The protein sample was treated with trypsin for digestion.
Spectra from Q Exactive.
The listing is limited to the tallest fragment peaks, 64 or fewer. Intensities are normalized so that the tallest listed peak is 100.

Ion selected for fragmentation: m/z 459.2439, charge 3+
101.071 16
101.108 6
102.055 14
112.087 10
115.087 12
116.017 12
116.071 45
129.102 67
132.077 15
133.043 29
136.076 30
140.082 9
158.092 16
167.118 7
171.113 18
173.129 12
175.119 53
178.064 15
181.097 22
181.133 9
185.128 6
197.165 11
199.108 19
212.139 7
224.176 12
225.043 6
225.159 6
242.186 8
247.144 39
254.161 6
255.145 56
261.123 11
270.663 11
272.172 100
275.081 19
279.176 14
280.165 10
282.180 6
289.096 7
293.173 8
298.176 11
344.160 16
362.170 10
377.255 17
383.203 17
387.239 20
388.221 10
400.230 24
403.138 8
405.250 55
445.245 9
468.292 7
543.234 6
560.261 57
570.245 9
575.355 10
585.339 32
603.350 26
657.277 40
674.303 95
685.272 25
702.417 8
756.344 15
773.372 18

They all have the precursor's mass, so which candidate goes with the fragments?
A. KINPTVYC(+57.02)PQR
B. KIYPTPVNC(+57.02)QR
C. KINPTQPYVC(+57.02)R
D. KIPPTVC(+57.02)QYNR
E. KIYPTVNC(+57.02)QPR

Answer: E

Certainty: almost certain, 99%
Interpreted peaks: 272.172 y2 | 674.303 y5 | 560.261 y4 | 255.145 y2-NH3 | 405.250 b3 | 175.119 y1 | 657.277 y5-NH3 | 585.339 b5-H2O | 136.076 imm(Y) | 133.043 imm(C(cam)) | 603.350 b5 | 400.230 y3 | 181.097 internal PT-H2O | 387.239 b3-H2O | 275.081 internal NC(+57.02) | 199.108 internal PT | 171.113 internal PT-CO | 773.372 y6 | 383.203 y3-NH3 | 377.255 a3 | 344.160 internal YPT-H2O | 101.071 imm(Q) | 158.092 y1-NH3 | 756.344 y6-NH3 | 224.176 b2-H2O | 298.176 internal PTV | 261.123 internal YP | 362.170 internal YPT | 575.355 a5 | 280.165 internal PTV-H2O | 112.087 imm(R-NH3) | 388.221 b3-NH3 | 702.417 b6 | 242.186 b2 | 403.138 internal NC(+57.02)Q | 293.173 b5-H2O++ | 289.096 internal C(+57.02)Q | 225.159 b2-NH3 | 543.234 y4-NH3 | 101.108 a1 | 254.161 y2-H2O